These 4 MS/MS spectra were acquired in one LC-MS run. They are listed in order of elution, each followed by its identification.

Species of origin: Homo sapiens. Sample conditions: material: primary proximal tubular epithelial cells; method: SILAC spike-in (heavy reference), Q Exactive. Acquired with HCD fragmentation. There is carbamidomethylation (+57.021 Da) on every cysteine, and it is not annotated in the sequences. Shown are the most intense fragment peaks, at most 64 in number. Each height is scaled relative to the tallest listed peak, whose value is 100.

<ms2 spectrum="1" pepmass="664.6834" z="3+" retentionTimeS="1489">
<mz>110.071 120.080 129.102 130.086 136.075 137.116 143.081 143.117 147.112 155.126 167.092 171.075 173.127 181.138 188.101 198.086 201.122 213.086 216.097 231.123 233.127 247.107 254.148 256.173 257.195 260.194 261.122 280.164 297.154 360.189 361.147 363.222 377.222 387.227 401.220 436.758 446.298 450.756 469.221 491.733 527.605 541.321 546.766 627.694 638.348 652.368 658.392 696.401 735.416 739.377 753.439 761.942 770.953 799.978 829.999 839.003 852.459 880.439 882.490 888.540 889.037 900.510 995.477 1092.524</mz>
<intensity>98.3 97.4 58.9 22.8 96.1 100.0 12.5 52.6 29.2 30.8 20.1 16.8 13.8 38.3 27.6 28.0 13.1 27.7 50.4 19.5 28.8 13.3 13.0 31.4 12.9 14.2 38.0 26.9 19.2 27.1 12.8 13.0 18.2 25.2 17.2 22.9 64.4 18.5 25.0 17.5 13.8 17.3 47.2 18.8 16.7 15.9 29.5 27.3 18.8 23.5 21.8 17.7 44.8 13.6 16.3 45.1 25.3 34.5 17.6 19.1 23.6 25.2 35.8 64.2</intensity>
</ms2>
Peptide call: KKHPYVFPDGNANTYIK [0.99]
Marked peaks: 110.07: Imm-H; 120.08: Imm-F; 129.10: b2(2+); 130.09: y1-NH3; 136.08: Imm-Y; 147.11: y1; 257.20: b2; 260.19: y2; 360.19: int. PYV; 377.22: b6(2+); 450.76: b7(2+); 546.77: y10(2+); 638.35: y5; 753.44: b6; 880.44: y8; 882.49: b7-H2O; 900.51: b7; 995.48: y9; 1092.52: y10

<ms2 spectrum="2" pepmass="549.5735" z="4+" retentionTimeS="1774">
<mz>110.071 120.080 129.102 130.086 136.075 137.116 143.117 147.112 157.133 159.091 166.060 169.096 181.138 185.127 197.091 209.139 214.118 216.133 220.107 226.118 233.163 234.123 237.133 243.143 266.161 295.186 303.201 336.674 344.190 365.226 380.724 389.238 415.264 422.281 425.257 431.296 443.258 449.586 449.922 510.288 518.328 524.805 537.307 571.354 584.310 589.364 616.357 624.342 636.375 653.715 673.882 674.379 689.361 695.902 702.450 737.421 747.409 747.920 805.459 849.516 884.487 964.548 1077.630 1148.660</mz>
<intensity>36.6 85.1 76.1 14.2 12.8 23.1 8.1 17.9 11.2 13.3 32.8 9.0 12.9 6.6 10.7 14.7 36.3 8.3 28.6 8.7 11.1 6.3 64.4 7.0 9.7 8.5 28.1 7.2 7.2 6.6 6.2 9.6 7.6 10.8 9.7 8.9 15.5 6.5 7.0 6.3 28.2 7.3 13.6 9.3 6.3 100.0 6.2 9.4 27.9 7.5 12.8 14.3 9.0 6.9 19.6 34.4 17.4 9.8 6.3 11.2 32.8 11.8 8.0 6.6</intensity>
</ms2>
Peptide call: VHKINNVNKALDFIASKGVK [0.99]
Marked peaks: 110.07: Imm-H; 120.08: Imm-F; 129.10: y1-H2O; 130.09: y1-NH3; 147.11: y1; 157.13: int. AL-CO; 185.13: int. AL; 209.14: a2; 214.12: int. NV; 216.13: int. SK; 237.13: b2; 243.14: int. NK; 266.16: int. HK; 295.19: y6(2+); 303.20: y3; 344.19: int. ASKG; 365.23: b3; 425.26: y8(2+); 431.30: y4; 449.59: b12(3+); 449.92: b12(3+) M+1; 518.33: y5; 524.81: y19(4+); 571.35: y6-H2O; 589.36: y6; 616.36: b11(2+); 653.72: y18(3+); 673.88: b12(2+); 674.38: b12(2+) M+1; 689.36: b6-NH3; 695.90: y13(2+); 702.45: y7; 747.41: b13(2+); 805.46: b7; 849.52: y8; 964.55: y9; 1077.63: y10; 1148.66: y11

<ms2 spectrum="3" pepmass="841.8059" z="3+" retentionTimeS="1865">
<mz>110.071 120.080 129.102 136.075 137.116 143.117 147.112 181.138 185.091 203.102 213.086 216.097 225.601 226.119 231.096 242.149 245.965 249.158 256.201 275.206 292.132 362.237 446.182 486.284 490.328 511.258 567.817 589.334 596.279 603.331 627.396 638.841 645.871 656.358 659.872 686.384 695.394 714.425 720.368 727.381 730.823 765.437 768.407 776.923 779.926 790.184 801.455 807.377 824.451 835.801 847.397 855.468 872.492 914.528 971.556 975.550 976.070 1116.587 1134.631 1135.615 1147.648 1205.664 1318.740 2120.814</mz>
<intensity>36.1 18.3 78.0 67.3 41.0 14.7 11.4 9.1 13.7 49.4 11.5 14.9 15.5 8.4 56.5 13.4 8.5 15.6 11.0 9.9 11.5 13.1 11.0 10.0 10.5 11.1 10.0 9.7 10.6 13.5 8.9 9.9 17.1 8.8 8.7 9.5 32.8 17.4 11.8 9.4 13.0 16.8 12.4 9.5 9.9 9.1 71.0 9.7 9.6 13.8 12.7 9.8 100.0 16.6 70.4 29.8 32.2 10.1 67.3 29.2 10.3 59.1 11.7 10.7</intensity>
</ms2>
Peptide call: TENTKKVIQYLAYVASSHKSKK [0.99]
Marked peaks: 110.07: Imm-H; 129.10: y1-H2O; 136.08: Imm-Y; 147.11: y1; 203.10: a2; 213.09: b2-H2O; 216.10: int. NT; 231.10: b2; 242.15: int. IQ; 275.21: y2; 362.24: y3; 446.18: b4; 486.28: y9(2+); 490.33: y4; 567.82: y10(2+); 603.33: b10(2+); 627.40: y5; 659.87: b11(2+); 686.38: b12-H2O(2+); 695.39: b12(2+); 714.43: y6; 768.41: b13-NH3(2+); 776.92: b13(2+); 801.46: b7; 835.80: precursor-H2O(3+); 855.47: y8-NH3; 872.49: y8; 914.53: b8; 971.56: y9; 975.55: y17(2+); 1116.59: b20-NH3(2+); 1134.63: y10; 1205.66: b10; 1318.74: b11

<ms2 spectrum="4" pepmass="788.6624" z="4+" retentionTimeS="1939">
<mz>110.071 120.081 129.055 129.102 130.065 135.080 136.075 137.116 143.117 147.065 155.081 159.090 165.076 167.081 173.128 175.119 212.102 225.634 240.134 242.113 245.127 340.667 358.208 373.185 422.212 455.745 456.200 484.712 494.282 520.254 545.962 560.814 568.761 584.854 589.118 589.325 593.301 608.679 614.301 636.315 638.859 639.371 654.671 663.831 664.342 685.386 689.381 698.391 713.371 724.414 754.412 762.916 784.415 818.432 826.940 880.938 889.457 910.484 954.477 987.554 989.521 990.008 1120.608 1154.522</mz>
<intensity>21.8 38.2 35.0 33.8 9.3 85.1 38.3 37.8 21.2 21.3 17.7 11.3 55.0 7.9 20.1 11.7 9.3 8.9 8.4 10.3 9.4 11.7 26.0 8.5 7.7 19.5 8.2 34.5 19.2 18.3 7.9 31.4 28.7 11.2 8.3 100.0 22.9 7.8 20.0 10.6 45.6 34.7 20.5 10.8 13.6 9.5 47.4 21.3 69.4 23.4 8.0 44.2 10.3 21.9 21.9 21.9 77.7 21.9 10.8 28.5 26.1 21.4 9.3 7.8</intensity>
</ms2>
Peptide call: [Acetyl]-VKYRGQHVTGSPFQFTVGPLGEGGAHKVR [0.90]
Marked peaks: 110.07: Imm-H; 120.08: Imm-F; 136.08: Imm-Y; 175.12: y1; 242.11: int. GSP; 373.19: int. PFQ; 422.21: int. GQHV; 455.75: y9(2+); 520.25: int. PFQF; 560.81: y11(2+); 589.33: y12(2+); 638.86: y13(2+); 689.38: y14(2+); 724.41: y7; 762.92: y15(2+); 784.42: precursor-NH3(4+); 818.43: y16-NH3(2+); 826.94: y16(2+); 910.48: y9